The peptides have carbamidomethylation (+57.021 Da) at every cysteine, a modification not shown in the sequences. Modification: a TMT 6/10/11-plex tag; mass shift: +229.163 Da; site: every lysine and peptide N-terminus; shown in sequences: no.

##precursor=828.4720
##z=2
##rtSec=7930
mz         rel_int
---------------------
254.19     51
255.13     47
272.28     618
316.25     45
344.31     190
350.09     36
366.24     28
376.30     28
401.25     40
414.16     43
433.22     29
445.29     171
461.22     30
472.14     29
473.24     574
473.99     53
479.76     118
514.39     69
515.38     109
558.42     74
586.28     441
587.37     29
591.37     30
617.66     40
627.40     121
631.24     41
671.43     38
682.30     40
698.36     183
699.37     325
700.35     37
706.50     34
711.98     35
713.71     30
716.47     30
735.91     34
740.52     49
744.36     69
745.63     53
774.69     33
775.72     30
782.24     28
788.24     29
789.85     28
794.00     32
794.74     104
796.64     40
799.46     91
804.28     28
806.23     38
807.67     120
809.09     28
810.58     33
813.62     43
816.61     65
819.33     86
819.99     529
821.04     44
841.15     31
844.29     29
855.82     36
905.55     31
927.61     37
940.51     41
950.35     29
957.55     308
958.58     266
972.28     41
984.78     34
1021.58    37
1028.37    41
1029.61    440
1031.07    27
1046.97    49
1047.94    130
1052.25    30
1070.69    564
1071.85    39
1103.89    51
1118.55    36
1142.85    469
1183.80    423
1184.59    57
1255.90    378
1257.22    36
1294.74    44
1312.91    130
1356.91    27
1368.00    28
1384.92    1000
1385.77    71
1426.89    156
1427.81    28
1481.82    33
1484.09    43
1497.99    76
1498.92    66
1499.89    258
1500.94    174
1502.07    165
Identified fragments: 254.19 (y2-H2O), 272.28 (y2), 316.25 (a1), 344.31 (b1), 401.25 (y3), 445.29 (a2), 473.24 (b2), 479.76 (y8^2), 514.39 (y4), 558.42 (a3), 586.28 (b3), 587.37 (b3 isotope), 627.40 (y5), 671.43 (a4), 698.36 (y6), 699.37 (b4), 700.35 (b4 isotope), 799.46 (a5), 810.58 (b5-NH3), 819.33 (precursor-H2O^2), 957.55 (y8), 1029.61 (b7), 1070.69 (y9), 1071.85 (y9 isotope), 1142.85 (b8), 1183.80 (y10), 1255.90 (b9), 1294.74 (y11-H2O), 1312.91 (y11), 1384.92 (b10), 1385.77 (b10 isotope), 1481.82 (b11)
Assignment: NEILQMALLEPR - firm
Modifications: only the fixed ones | Elemental formula: C70[13C]4H127N18[15N]O21S | Calculated mass: 1654.9279 Da | Explained intensity: 63% | Precursor neutral mass: 1654.929 Da | Residues whose order the peaks leave open: Q5-M6

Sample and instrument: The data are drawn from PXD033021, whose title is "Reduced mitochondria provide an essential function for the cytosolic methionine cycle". Organism: Paratrimastix pyriformis. Conditions of this sample: material: cells; tmt channels: differential centrifugation subcellular fractions (LOPIT). Proteins were digested with trypsin. Peptides were fragmented with CID and the spectra were recorded on Orbitrap Fusion. MS2 resolution: low (0.5 m/z tolerance).